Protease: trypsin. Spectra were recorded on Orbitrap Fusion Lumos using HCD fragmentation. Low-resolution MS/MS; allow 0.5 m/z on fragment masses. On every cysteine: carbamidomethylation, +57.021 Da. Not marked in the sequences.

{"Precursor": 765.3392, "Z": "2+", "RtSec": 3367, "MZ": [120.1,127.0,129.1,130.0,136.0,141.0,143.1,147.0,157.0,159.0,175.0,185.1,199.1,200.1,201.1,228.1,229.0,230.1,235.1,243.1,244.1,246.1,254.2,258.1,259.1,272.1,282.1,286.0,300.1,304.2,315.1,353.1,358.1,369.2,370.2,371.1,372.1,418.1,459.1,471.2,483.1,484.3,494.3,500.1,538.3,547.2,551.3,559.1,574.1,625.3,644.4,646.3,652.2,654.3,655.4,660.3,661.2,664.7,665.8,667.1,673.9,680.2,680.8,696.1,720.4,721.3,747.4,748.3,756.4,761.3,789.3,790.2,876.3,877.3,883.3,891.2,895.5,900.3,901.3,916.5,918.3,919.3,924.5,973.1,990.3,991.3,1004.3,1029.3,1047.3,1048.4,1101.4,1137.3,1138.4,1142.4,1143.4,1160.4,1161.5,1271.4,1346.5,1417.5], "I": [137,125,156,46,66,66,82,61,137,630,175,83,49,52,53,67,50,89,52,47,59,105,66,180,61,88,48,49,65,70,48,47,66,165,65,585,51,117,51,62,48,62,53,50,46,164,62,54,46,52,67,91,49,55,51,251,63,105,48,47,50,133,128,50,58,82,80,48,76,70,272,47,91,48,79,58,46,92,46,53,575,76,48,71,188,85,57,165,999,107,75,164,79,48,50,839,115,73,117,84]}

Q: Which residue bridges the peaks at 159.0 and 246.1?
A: The gap comes to 87.1. The residue that fits is serine (S), residue mass 87.0.

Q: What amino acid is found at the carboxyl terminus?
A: The residue is arginine (R).

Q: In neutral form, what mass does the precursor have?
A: A neutral mass of 1528.664 Da follows from (m/z − 1.00728) × 2.

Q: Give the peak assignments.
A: 175.0 = y1, 272.1 = y2, 369.2 = y3, 483.1 = y4, 646.3 = y5, 761.3 = y6, 876.3 = y7, 990.3 = y8, 1137.3 = y9, 159.0 = b2, 246.1 = b3, 654.3 = b6, 1047.3 = b9, 157.0 = y1-18, 254.2 = y2-18, 141.0 = b2-18, 228.1 = b3-18, 1029.3 = b9-18, 1143.4 = b10-18, 756.4 = prec-18^2, 120.1 = imm. F, 136.0 = imm. Y, 877.3 = y7 iso1, 991.3 = y8 iso1, 1048.4 = b9 iso1, 1138.4 = y9 iso1

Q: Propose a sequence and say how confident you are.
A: ASSFFNDDYNPPR - 99%

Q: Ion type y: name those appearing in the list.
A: y1, y2, y3, y4, y5, y6, y7, y8 and y9.

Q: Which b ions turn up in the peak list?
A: b2, b3, b6 and b9.